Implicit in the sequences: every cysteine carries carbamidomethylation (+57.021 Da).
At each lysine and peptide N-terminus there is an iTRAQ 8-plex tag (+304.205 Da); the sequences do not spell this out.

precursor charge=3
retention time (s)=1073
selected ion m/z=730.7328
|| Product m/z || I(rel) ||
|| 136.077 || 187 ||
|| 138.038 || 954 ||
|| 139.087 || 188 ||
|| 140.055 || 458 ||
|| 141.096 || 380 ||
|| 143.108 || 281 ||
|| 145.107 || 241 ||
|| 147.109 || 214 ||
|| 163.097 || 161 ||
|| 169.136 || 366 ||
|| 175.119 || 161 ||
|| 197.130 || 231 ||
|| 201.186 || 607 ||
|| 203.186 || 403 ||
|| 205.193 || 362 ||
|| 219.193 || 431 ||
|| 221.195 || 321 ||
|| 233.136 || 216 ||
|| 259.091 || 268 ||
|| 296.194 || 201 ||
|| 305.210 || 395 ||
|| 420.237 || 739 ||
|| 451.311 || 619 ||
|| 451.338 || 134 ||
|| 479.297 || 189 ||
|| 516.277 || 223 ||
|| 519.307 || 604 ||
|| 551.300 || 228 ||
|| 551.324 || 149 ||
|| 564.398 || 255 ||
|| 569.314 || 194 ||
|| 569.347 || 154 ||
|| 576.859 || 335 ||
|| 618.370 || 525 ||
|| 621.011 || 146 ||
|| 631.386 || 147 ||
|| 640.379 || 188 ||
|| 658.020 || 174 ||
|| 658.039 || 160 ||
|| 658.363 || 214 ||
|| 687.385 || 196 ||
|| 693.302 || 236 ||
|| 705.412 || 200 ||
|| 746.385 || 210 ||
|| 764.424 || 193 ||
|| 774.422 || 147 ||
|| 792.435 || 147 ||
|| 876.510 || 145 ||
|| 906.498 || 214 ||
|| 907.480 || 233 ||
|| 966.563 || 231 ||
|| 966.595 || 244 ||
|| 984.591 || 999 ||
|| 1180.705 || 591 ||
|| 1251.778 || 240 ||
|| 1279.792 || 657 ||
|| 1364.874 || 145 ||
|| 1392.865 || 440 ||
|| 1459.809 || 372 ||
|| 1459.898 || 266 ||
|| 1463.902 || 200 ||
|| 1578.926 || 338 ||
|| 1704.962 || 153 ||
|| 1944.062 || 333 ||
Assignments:
ion	m/z
y1	451.311
y2	564.398
b1	420.237
b2	519.307
b3	618.370
b4	705.412
b5	792.435
b6	906.498
b4-H2O	687.385
b5-H2O	774.422
intact tag	305.210
Possible sequences: {"DVVSSNLSDEEM(+15.99)LK": "firm"}
Elemental formula: C78[13C]14H156N22[15N]2O34S | Calculated mass: 2189.1347 Da | Precursor error: +19.1 ppm | Explained intensity: 21% | Bond coverage: 8 of 13 | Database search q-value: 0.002 | Stretches of unproven order: L7-M12

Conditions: Organism of origin: Arachis hypogaea. Recorded for this sample: run type: fraction series; material: shell; extract: high-pH reversed-phase peptide fraction; itraq channels: mixed treatment conditions. The protein sample was treated with trypsin for digestion. Acquired on TripleTOF 5600.